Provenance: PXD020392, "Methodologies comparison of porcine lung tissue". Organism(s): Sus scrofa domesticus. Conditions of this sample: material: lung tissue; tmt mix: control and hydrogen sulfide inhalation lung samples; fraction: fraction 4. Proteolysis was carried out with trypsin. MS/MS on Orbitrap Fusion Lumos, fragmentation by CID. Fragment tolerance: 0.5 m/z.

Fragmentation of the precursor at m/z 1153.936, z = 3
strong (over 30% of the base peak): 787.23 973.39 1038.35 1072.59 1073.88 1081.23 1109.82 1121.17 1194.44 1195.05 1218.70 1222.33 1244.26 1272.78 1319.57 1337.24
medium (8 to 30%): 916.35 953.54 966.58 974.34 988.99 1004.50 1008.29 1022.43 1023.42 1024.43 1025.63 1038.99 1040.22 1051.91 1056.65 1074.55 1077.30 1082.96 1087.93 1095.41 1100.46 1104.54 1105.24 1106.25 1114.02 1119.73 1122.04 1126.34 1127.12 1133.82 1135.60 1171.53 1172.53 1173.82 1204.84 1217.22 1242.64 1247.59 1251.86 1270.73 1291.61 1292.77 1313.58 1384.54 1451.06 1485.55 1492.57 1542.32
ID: [TMT6plex]-ILTVEDHYYEGGLGEAVAAAVVGEPDVTVTR (highly likely, 90%)
Modifications: a TMT 6/10/11-plex tag on the N-terminus
Elemental formula: C151[13C]4H244N37[15N]O51
Share of listed intensity explained: 47%
Bonds covered: 10 of 30
Source protein: Transketolase (TKT, A0A8D2BKD7)
Location: 668-698
Neutral mass: 3458.786 Da
Peak annotations: 787.23 (y7), 916.35 (y8), 953.54 (b15++), 973.39 (y9), 974.34 (y9 M+1), 988.99 (b16++), 1038.35 (b17++), 1072.59 (y10), 1073.88 (b18++), 1109.82 (b19++), 1171.53 (y11), 1172.53 (y11 M+1), 1195.05 (b21++), 1242.64 (y12), 1244.26 (b22++), 1272.78 (b23++), 1313.58 (y13), 1337.24 (b24++), 1384.54 (y14), 1492.57 (b10 or b27++)